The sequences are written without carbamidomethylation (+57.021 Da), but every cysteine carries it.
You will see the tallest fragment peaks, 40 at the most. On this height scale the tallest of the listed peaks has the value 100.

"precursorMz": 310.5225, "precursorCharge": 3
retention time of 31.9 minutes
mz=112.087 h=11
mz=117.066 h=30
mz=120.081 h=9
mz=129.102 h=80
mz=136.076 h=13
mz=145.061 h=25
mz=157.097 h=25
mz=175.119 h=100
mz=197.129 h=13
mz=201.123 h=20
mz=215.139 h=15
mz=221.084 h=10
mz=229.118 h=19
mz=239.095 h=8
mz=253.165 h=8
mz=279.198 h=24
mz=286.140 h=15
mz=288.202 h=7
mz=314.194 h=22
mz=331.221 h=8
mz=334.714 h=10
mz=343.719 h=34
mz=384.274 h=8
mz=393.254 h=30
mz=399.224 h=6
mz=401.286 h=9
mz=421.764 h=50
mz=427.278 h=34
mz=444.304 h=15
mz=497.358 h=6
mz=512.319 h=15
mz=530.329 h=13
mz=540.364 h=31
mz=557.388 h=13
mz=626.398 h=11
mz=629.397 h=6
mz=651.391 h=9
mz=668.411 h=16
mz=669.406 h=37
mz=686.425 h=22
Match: SGRVELLR, probability 99%
Modified residues: none
Precursor error: +0.3 ppm
Explained intensity: 35%
Annotation: y1 at 175.12, y7²⁺ at 421.76, y6²⁺ at 393.25, a2 at 117.07, b2 at 145.06, y4-H2O at 512.32, y4 at 530.33, imm. R-NH3 at 112.09, y3 at 401.29, y2 at 288.20, y5 at 629.40

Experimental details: organism=Homo sapiens. The spectra were recorded with HCD fragmentation.